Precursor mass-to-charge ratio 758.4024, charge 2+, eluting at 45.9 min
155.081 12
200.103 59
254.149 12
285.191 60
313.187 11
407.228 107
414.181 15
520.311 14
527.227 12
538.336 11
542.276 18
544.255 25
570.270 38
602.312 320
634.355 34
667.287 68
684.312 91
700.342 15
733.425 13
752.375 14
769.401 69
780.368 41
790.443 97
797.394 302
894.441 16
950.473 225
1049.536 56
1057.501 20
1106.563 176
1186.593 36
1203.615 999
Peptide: AAGLPGVC[Carbamidomethyl]GVNIPYK
Estimated confidence: 99%
Chemical formula: C68H110N18O19S
Calculated monoisotopic mass: 1514.7915 Da
Mass error: -0.8 ppm
Cleavages seen: 10 of 14
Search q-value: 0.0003
Measured neutral mass: 1514.790 Da
Peak assignments: internal PG = 155.08 | b3 = 200.10 | internal PGV = 254.15 | a4 = 285.19 | b4 = 313.19 | y3 = 407.23 | internal PGVC[Carbamidomethyl] = 414.18 | y4 = 520.31 | internal PGVC[Carbamidomethyl]GV = 570.27 | y11^2 = 602.31 | y5 = 634.36 | y6 = 733.43 | y7 = 790.44 | y8 = 950.47 | y9 = 1049.54 | y10 = 1106.56 | y11-NH3 = 1186.59 | y11 = 1203.62

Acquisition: The protease here was trypsin. The peptides were measured on Q Exactive.